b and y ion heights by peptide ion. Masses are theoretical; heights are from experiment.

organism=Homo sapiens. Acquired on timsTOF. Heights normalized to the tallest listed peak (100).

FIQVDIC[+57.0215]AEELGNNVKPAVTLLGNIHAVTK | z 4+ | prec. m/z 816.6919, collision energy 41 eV
389.218  89 = b3
418.266  51 = y4
420.240  73 = y8^2
555.325  62 = y5
603.314  55 = b5
716.398  30 = b6
782.452  39 = y7
839.473  43 = y8
947.466  27 = b8
952.557  38 = y9
1030.105  41 = y20^2
1049.536  100 = b19^2
1065.641  28 = y10
1076.508  75 = b9
1100.059  43 = b20^2
1166.689  66 = y11
1205.551  57 = b10

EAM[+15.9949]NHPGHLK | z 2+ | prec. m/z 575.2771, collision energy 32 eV
551.330  77 = y5
599.224  100 = b5
688.389  84 = y6
802.432  47 = y7
949.467  63 = y8
1003.441  47 = b9

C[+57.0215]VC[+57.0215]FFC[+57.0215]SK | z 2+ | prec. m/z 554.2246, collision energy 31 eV
234.145  83 = y2
260.106  31 = b2
394.175  100 = y3
420.137  84 = b3
541.244  13 = y4
688.312  75 = y5
848.343  59 = y6
947.411  29 = y7